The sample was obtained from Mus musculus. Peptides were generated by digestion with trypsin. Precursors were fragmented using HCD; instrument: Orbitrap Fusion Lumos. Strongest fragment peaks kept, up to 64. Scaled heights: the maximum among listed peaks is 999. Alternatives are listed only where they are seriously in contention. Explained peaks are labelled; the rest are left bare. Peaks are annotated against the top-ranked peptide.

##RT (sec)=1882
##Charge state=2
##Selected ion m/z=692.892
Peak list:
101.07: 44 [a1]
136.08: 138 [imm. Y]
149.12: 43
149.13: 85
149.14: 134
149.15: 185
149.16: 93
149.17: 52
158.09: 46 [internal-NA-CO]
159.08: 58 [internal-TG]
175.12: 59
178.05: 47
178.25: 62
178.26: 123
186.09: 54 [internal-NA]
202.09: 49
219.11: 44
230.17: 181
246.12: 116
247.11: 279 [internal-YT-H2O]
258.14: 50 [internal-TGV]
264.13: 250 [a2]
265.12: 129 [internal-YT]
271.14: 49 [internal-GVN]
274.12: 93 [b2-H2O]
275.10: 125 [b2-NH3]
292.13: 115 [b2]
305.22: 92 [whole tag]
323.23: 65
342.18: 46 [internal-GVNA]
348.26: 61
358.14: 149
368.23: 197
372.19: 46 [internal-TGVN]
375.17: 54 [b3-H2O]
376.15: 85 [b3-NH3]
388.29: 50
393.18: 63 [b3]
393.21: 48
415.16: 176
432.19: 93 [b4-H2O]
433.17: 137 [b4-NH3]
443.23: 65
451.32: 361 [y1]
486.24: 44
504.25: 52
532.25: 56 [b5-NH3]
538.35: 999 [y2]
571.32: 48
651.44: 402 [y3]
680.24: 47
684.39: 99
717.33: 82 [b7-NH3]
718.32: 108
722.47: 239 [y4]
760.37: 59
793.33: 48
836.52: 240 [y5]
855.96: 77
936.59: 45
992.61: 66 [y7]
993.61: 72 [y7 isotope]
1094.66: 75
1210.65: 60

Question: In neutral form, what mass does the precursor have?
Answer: 1383.769 Da, found by subtracting 1.00728 from the m/z and multiplying the difference by 2.

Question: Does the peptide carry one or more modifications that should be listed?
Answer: Yes, list a TMTpro tag on K10.

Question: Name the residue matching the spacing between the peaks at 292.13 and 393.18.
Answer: The two peaks differ by 101.05; this matches threonine (T), residue mass 101.05.

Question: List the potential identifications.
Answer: QYTGVNAISK(tmtpro)
Estimated probability: 99%
Competing matches: nothing close

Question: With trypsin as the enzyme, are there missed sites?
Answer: Missed cleavages: none.

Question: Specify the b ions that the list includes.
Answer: b2 and b3.